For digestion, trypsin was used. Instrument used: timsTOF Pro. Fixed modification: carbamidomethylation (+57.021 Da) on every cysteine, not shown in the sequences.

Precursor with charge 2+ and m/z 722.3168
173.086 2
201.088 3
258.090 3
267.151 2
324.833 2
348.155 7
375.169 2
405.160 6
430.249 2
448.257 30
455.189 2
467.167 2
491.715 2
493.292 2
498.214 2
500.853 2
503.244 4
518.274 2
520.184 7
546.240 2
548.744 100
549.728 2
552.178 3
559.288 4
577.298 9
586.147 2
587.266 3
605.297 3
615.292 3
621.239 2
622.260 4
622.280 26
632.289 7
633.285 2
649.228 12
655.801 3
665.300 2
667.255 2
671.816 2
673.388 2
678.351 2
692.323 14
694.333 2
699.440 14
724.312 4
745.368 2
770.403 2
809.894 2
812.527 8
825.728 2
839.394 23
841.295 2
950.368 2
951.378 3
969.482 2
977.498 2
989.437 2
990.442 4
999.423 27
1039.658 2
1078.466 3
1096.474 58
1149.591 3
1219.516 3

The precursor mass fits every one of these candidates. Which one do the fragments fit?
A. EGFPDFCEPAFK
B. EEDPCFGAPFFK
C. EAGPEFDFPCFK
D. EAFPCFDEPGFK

Option D. Looking at matched b and y ions, we get 0 for A, 0 for B, 2 for C and 10 for D.

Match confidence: confident
Peak assignments:
448.257: y4
577.298: y5
692.323: y6
839.394: y7
999.423: y8
1096.474: y9
548.744: y9(2+)
622.280: y10(2+)
201.088: b2
348.155: b3
430.249: y4-H2O
559.288: y5-H2O
1078.466: y9-H2O
258.090: internal PC
405.160: internal FPC
520.184: internal PCFD
552.178: internal CFDE
649.228: internal PCFDE